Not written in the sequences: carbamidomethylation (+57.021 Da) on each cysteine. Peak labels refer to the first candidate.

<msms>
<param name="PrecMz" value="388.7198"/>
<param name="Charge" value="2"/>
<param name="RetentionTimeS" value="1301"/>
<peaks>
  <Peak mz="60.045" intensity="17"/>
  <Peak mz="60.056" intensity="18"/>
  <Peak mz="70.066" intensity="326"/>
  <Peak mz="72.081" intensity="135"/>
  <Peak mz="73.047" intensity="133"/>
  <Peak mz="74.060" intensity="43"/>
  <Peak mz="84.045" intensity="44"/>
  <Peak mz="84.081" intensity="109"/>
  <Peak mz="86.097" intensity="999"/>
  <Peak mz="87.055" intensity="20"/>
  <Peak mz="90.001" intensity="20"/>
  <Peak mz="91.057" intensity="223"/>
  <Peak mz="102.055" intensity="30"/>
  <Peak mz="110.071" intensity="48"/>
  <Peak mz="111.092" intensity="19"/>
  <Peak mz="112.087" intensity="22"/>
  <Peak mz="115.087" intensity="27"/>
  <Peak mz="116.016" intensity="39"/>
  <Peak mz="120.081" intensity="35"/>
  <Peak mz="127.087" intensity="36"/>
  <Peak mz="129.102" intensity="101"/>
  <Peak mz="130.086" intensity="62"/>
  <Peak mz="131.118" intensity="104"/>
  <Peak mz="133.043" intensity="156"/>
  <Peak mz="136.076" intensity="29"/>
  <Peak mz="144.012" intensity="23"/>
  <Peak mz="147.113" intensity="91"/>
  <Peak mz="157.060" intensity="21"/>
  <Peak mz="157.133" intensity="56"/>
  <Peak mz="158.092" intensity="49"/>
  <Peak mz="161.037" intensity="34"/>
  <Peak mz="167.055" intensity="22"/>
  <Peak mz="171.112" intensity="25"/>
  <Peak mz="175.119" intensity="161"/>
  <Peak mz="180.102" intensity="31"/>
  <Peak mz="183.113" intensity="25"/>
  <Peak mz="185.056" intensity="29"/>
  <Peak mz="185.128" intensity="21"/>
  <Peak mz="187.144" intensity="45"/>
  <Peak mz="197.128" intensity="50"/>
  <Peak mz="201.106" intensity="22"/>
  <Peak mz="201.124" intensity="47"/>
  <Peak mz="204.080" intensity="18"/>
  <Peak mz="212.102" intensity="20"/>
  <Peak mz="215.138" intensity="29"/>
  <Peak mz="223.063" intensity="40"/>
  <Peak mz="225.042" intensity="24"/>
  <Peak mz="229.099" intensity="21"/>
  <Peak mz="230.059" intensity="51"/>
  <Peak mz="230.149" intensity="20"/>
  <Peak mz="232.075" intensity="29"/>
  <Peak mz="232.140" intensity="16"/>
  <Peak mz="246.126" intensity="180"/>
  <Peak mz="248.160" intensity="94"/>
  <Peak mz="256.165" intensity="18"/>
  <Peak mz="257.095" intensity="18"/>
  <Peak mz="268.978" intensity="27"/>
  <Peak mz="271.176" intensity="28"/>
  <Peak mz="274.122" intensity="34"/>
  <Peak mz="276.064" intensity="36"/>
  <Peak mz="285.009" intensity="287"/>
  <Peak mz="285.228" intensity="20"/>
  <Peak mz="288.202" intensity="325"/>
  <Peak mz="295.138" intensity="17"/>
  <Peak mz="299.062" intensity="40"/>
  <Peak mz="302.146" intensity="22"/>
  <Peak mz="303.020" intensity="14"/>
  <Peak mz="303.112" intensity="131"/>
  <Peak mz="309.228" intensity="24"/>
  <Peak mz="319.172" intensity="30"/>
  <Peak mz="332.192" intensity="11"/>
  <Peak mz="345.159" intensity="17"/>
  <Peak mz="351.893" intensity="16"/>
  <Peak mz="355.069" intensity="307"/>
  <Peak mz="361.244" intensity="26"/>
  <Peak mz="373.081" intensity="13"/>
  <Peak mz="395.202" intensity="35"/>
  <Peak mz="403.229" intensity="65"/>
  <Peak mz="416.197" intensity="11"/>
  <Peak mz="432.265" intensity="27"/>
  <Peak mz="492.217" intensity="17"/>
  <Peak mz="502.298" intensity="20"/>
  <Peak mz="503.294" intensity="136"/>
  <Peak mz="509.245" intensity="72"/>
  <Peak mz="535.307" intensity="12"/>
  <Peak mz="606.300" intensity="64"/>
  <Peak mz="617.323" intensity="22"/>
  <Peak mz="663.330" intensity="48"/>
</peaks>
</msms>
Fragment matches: 147.113 [y1 +K], 248.160 [y2 +T], 361.244 [y3 +L], 274.122 [b2 +LC], 345.159 [b3 +A], 416.197 [b4 +A], 129.102 [y1-H2O], 130.086 [y1-NH3], 230.149 [y2-H2O], 246.126 [a2], 256.165 [int(AAL)], 303.112 [int(CAA)], 74.060 [immonium T], 84.081 [immonium K-NH3], 86.097 [immonium L/I], 133.043 [immonium C(cam)]
Putative IDs:
1. LCAALTK (0.95)
Modifications: only the fixed ones
Chemical formula: C33H61N9O10S
Monoisotopic mass: 775.4262 Da
Backbone bonds with an ion: 5 of 6
Protein's organism: Schistosoma mansoni
Neutral mass: 775.425 Da

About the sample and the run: Taxon: Schistosoma mansoni. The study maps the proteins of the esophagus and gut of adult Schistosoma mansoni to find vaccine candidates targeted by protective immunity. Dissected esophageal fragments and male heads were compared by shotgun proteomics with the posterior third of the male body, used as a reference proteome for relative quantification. Sample details: material: male head; time: adult, 45 days after mouse infection; sex: male. enzyme=trypsin.